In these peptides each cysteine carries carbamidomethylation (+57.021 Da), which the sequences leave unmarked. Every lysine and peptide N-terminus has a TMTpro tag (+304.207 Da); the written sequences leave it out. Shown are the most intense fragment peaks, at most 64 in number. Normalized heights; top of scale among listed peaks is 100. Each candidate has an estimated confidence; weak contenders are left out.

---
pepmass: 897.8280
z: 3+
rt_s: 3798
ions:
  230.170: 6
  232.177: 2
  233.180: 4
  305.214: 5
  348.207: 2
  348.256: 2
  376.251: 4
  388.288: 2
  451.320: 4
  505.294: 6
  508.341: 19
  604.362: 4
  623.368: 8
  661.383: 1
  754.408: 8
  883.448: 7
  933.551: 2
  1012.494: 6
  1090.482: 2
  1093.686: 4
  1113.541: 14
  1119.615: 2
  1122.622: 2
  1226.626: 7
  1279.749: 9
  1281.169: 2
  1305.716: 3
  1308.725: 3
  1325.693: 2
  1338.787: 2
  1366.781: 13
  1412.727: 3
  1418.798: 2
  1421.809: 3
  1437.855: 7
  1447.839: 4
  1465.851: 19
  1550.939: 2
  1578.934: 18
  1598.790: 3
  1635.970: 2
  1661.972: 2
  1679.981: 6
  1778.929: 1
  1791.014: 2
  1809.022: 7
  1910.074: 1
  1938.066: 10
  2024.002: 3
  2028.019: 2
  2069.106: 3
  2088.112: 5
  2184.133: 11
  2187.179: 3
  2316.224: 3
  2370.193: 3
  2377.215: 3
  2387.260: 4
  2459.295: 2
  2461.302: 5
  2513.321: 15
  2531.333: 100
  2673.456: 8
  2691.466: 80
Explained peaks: 451.320: y1, 508.341: y2, 623.368: y3, 754.408: y4, 883.448: y5, 1012.494: y6, 1113.541: y7, 1226.626: y8, 1325.693: y9, 1412.727: y10, 1598.790: y12, 2088.112: y14, 2187.179: y15, 2316.224: y16, 376.251: b1, 505.294: b2, 604.362: b3, 661.383: b4, 1093.686: b5, 1279.749: b7, 1366.781: b8, 1465.851: b9, 1578.934: b10, 1679.981: b11, 1809.022: b12, 1938.066: b13, 2069.106: b14, 2184.133: b15, 1447.839: b9-H2O, 1661.972: b11-H2O, 1791.014: b12-H2O, 348.256: a1, 1338.787: a8, 1437.855: a9, 1550.939: a10, 1910.074: a13, 2691.466: p, 305.214: whole tag
Sequence: AEVGKGESVITEEMN(deam)GK
Reliability: 99%
PTMs: deamidation on N15
Chemical formula: C97[13C]21H198N22[15N]6O39S
Precursor error: +0.1 ppm
Cleavages seen: 15 of 16
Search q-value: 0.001
Observed mass: 2690.462 Da

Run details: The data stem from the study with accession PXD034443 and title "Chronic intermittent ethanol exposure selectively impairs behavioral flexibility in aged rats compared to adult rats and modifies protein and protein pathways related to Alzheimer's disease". The biological source of the sample is Rattus norvegicus. Sample details: material: hippocampus; time: aged (70 weeks old at start); tmt mix: ethanol gavage and water gavage rats; fraction: 19. enzyme=trypsin. The instrument was Q Exactive HF.